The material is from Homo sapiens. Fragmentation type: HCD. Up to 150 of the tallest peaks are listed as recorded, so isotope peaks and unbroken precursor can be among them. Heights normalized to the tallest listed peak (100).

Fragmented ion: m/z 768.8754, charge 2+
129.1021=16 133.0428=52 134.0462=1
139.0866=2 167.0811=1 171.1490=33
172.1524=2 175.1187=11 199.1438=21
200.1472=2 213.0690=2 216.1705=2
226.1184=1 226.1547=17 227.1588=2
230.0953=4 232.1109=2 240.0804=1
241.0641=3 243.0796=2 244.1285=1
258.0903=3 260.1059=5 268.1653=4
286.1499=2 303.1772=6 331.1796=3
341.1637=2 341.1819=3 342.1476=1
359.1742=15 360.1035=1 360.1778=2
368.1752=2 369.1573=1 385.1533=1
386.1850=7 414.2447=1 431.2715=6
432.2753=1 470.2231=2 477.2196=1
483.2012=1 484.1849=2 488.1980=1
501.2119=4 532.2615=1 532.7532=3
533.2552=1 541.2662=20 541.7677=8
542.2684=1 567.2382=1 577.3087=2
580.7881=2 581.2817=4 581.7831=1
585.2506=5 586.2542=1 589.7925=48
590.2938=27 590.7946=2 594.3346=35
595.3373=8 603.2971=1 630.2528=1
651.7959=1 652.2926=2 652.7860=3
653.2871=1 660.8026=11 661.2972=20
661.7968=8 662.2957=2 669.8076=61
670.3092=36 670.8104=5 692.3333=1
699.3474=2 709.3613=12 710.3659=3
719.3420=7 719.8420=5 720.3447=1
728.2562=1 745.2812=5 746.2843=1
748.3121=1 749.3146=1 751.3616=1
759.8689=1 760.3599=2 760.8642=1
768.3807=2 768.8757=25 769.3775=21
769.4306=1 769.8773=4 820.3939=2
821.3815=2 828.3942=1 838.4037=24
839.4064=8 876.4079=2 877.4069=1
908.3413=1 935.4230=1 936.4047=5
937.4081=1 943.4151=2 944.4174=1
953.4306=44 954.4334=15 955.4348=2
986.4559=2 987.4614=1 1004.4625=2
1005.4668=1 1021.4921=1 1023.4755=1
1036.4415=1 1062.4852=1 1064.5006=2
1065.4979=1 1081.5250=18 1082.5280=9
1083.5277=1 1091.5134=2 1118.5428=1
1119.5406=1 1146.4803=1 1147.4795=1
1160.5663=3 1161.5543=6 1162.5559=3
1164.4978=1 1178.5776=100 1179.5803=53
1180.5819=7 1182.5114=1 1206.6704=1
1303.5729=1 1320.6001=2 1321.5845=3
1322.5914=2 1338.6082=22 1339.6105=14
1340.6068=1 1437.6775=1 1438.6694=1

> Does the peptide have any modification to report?
Yes. Present: carbamidomethylation on C3.

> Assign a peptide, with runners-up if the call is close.
VVC(cam)PKDEDYKQR - confident, 99%

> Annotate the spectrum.
1178.58 is y9; 669.81 is y10 2+; 1179.58 is y9 isotope; 133.04 is imm. C(cam); 589.79 is y9 2+; 953.43 is y7; 670.31 is y10 2+ isotope; 594.33 is y4; 171.15 is a2; 590.29 is y9 2+ isotope; 768.88 is precursor 2+; 838.40 is y6; 1338.61 is y10; 199.14 is b2; 769.38 is precursor 2+ isotope; 541.27 is y8 2+; 661.30 is y10-NH3 2+; 1081.53 is y8; 226.15 is internal-PK; 359.17 is b3; 954.43 is y7 isotope; 1339.61 is y10 isotope; 709.36 is y5; 660.80 is y10-H2O 2+; 175.12 is y1; 1082.53 is y8 isotope; 595.34 is y4 isotope; 661.80 is y10-NH3 2+ isotope; 541.77 is y8 2+ isotope; 839.41 is y6 isotope; 719.34 is y11 2+; 386.19 is internal-C(cam)PK; 1180.58 is y9 2nd isotope; 431.27 is y3; 1161.55 is y9-NH3; 303.18 is y2; 585.25 is internal-PKDED; 670.81 is y10 2+ 2nd isotope; 260.11 is internal-VC(cam); 936.40 is y7-NH3; 719.84 is y11 2+ isotope; 769.88 is precursor 2+ 2nd isotope; 581.28 is y9-NH3 2+; 230.10 is internal-C(cam)P-CO; 501.21 is internal-C(cam)PKD; 341.18 is internal-PKD; 1321.58 is y10-NH3; 331.18 is a3; 710.37 is y5 isotope; 258.09 is internal-C(cam)P; 1162.56 is y9-NH3 isotope; 532.75 is y8-NH3 2+; 1160.57 is y9-H2O; 943.42 is b8; 590.79 is y9 2+ 2nd isotope; 360.18 is b3 isotope; 577.31 is y4-NH3; 1064.50 is y8-NH3; 341.16 is b3-H2O; 699.35 is b6; 200.15 is b2 isotope; 286.15 is y2-NH3; 820.39 is y6-H2O; 760.36 is precursor-NH3 2+; 1320.60 is y10-H2O; 821.38 is y6-NH3; 470.22 is internal-PKDE; 1322.59 is y10-NH3 isotope; 172.15 is a2 isotope; 227.16 is internal-PK isotope; 580.79 is y9-H2O 2+; 662.30 is y10-NH3 2+ 2nd isotope; 955.43 is y7 2nd isotope; 232.11 is internal-VC(cam)-CO; 692.33 is y5-NH3; 533.26 is y8-NH3 2+ isotope; 414.24 is y3-NH3; 581.78 is y9-NH3 2+ isotope; 532.26 is y8-H2O 2+; 935.42 is y7-H2O; 748.31 is internal-PKDEDY; 477.22 is y7 2+; 759.87 is precursor-H2O 2+; 586.25 is internal-PKDED isotope; 360.10 is internal-DED; 937.41 is y7-NH3 isotope; 1437.68 is y11; 542.27 is y8 2+ 2nd isotope; 944.42 is b8 isotope; 760.86 is precursor-NH3 2+ isotope; 1340.61 is y10 2nd isotope; 1438.67 is y11 isotope; 134.05 is imm. C(cam) isotope; 488.20 is internal-KDED; 720.34 is y11 2+ 2nd isotope; 244.13 is internal-KD; 828.39 is b7; 432.28 is y3 isotope; 1083.53 is y8 2nd isotope; 749.31 is internal-PKDEDY isotope; 1065.50 is y8-NH3 isotope

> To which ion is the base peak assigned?
The ion y9 accounts for m/z 1178.5776: the last 9 residues (PKDEDYKQR), charge 1+.

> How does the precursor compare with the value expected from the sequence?
theoretical_mz=768.8774; error=-2.6 ppm.

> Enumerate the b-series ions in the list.
b2, b3, b6, b7 and b8.

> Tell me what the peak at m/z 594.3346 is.
m/z 594.3346: y4, the last 4 residues (YKQR), charge 1+.